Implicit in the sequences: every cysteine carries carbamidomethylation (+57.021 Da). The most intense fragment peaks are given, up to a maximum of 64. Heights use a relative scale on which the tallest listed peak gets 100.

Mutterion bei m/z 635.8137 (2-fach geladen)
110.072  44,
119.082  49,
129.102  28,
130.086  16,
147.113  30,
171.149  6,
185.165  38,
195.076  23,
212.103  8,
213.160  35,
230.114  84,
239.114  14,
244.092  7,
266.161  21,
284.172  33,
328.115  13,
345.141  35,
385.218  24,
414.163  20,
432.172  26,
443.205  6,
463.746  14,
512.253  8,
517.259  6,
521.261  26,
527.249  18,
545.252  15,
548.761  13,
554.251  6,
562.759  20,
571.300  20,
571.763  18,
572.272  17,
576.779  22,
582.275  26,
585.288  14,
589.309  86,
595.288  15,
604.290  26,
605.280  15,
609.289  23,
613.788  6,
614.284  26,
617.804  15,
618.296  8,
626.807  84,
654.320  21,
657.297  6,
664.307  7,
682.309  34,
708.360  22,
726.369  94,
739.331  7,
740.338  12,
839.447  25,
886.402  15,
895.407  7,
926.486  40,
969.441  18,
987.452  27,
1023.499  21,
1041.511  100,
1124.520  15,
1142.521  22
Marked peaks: 110.072 = immonium H, 129.102 = y1-H2O, 130.086 = y1-NH3, 147.113 = y1, 212.103 = b2-H2O, 230.114 = b2, 239.114 = TH internal, 244.092 = QD internal, 266.161 = y2-H2O, 284.172 = y2, 328.115 = b3-NH3, 345.141 = b3, 385.218 = y3, 414.163 = b4-H2O, 432.172 = b4, 443.205 = HGFT internal, 463.746 = y8++, 512.253 = y9-H2O++, 517.259 = a5, 521.261 = y9++, 527.249 = b5-H2O, 545.252 = b5, 554.251 = b10-NH3++, 562.759 = b10++, 571.300 = y5-H2O, 576.779 = y10-NH3++, 585.288 = y10++, 589.309 = y5, 626.807 = prec-H2O++, 654.320 = a6, 664.307 = b6-H2O, 682.309 = b6, 708.360 = y6-H2O, 726.369 = y6, 739.331 = b7, 839.447 = y7, 886.402 = b8, 926.486 = y8, 969.441 = b9-H2O, 987.452 = b9, 1023.499 = y9-H2O, 1041.511 = y9, 1124.520 = b10
Call: TQDSLHGFTHK
Confidence in the match: very strong
Modified residues: none | Calculated mass: 1269.6102 Da | Explained intensity: 75% | Protein: BBSome complex member BBS1 (BBS1, Q8NFJ9) | Position in protein: 307-317 | Protein's organism: Homo sapiens | Measured neutral mass: 1269.613 Da | Residues whose order the peaks leave open: none

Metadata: The biological source of the sample is Homo sapiens. The data were collected using HCD fragmentation.